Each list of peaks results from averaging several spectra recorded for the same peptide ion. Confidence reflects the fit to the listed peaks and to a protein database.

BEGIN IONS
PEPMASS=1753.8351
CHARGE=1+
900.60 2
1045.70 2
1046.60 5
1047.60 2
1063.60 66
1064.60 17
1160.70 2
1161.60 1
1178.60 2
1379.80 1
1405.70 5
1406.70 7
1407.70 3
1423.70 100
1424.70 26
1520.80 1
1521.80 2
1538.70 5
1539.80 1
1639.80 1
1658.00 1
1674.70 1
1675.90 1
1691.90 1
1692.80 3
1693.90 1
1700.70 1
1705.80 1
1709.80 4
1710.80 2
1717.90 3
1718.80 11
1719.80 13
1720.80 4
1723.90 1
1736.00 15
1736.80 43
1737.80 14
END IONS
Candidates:
  NTDGSTDYGILQINSR, probability 90%
Mods: none; Formula: C72H116N22O29; Calculated monoisotopic mass: 1752.8279 Da; Intensity explained: 70%; Bonds covered: 3 of 15; Protein: Lysozyme C (LYZ, P00698); Protein's organism: Gallus gallus
Ions assigned: 1063.60 = y9; 1064.60 = y9 iso1; 1423.70 = y13; 1424.70 = y13 iso1; 1538.70 = y14; 1539.80 = y14 iso1; 1736.80 = parent-NH3

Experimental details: Biological source: Gallus gallus. These are CID spectra. MS2 resolution: low (0.5 m/z tolerance).